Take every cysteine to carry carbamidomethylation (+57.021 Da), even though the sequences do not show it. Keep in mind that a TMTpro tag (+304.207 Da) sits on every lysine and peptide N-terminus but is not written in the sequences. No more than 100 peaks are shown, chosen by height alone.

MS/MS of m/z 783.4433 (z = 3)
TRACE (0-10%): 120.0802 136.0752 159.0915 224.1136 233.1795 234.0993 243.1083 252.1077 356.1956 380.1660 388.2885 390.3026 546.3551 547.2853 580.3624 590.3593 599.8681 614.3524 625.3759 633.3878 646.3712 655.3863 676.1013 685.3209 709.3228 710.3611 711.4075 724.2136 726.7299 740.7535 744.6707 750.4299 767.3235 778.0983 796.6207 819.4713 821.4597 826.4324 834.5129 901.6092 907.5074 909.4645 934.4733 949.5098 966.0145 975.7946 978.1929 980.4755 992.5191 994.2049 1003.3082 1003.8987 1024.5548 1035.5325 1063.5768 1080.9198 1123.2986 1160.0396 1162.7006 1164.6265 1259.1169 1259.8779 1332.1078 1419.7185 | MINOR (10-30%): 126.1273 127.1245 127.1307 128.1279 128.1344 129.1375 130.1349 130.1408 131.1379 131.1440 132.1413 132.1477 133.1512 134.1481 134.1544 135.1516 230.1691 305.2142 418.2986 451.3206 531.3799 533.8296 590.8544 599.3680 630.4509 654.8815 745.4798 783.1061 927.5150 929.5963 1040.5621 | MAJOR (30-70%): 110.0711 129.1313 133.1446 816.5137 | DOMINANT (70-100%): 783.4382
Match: LLVDAIHNQLTDMEK, probability 99%
Molecular formula: C91[13C]14H176N22[15N]4O31S | Precursor error: +0.6 ppm | Bond coverage: 13 of 14 | Protein: Ufm1-specific protease 2 (UFSP2, Q9NUQ7) | Location: 168-182 | Species: Homo sapiens | Order taken from the database: L10-T11
Fragment assignments: 451.3206 y1, 580.3624 y2, 711.4075 y3, 826.4324 y4, 1040.5621 y6, 1419.7185 y9, 710.3611 y9^2, 909.4645 y13^2, 966.0145 y14^2, 418.2986 b1, 531.3799 b2, 630.4509 b3, 745.4798 b4, 816.5137 b5, 929.5963 b6, 533.8296 b7^2, 590.8544 b8^2, 654.8815 b9^2, 819.4713 b12^2, 949.5098 b14^2, 1162.7006 b8-18, 646.3712 b9-17^2, 390.3026 a1, 901.6092 a6, 783.4382 precursor^3, 224.1136 int HN-28, 243.1083 int NQ, 252.1077 int HN, 356.1956 int NQL, 380.1660 int HNQ, 110.0711 imm. H, 305.2142 cleaved tag, 126.1273 reporter ion, 127.1245 reporter ion, 127.1307 reporter ion, 128.1279 reporter ion, 128.1344 reporter ion, 129.1313 reporter ion, 129.1375 reporter ion, 130.1349 reporter ion, 130.1408 reporter ion, 131.1379 reporter ion, 131.1440 reporter ion, 132.1413 reporter ion, 132.1477 reporter ion, 133.1446 reporter ion, 133.1512 reporter ion, 134.1481 reporter ion, 134.1544 reporter ion, 135.1516 reporter ion, 655.3863 b9^2 iso1

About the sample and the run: Biological source: Homo sapiens. Sample conditions: run type: fraction series; material: spinal cord tissue; extract: high-pH reversed-phase peptide fraction; fraction: 05. Protease for the digest: trypsin. Tandem mass spectra were obtained on Orbitrap Astral by means of HCD fragmentation.